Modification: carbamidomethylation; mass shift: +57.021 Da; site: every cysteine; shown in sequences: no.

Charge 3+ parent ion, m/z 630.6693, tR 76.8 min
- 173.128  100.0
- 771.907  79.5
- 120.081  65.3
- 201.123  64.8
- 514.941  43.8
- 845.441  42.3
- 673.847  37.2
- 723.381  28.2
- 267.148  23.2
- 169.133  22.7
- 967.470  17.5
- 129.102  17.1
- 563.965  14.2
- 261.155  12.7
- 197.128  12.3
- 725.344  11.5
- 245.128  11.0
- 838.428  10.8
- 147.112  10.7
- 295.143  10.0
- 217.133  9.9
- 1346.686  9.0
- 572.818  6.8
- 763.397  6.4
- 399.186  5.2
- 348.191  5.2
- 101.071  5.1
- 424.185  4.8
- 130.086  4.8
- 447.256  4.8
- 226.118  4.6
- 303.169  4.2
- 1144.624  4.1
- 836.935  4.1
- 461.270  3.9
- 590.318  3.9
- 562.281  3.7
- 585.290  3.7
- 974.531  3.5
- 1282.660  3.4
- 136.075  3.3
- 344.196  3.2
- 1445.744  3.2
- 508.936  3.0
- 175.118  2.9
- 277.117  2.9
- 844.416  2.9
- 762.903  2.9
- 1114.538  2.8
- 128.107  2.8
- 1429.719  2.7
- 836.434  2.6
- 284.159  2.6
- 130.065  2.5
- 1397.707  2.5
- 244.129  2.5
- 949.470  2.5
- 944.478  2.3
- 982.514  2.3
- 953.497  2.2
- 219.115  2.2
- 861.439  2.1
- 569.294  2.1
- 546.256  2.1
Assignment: TVFPVSDAVIRDESLNK, 0.99
PTMs: none | Monoisotopic mass: 1888.9894 Da | Intensity explained: 82% | Protein match: GYF domain-containing protein (AXG93_1962s1710, A0A176WEG7) | Protein positions: 1924-1940 | Species: Marchantia polymorpha | Measured neutral mass: 1888.986 Da | Order not shown by the fragments: T1-V2, S6-D7, A8-V9, R11-D12, S14-L15
Assignments: y1 147.112; y2 261.155; y4 461.270; y5 590.318; y7 861.439; y8 974.531; y10 1144.624; y10^2+ 572.818; y12 1346.686; y12^2+ 673.847; y13 1445.744; y13^2+ 723.381; y14^2+ 771.907; y14^3+ 514.941; y15^2+ 845.441; y15^3+ 563.965; b2 201.123; b3 348.191; b13 1429.719; y1-H2O 129.102; y1-NH3 130.086; y2-NH3 244.129; y7-NH3 844.416; y14-H2O^2+ 762.903; y14-NH3^2+ 763.397; y15-H2O^2+ 836.434; y15-NH3^2+ 836.935; a2 173.128; internal PV-CO 169.133; internal PV 197.128; internal FP-CO 217.133; internal FP 245.128; internal PVS 284.159; internal VFP 344.196; internal PVSD 399.186; internal PVSDAV 569.294; immonium F 120.081
Probably mixed in: FFELYDSGGVK [z=2] - b2 295.143; b3 424.185; y5 447.256; y6 562.281; y7 725.344; y8 838.428; y9 967.470; y10 1114.538

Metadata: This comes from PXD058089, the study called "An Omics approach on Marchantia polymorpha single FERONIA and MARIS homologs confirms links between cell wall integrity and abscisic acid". Derived from Marchantia polymorpha. Recorded for this sample: run type: fraction series; material: thallus with rhizoids; pooled conditions: Tak-1, Tak-2, Mpfer-1, Mpmri-1; extract: strong cation exchange fractionation; fraction: SCX fraction 7. Digested with trypsin. Measured on Q Exactive Plus (HCD).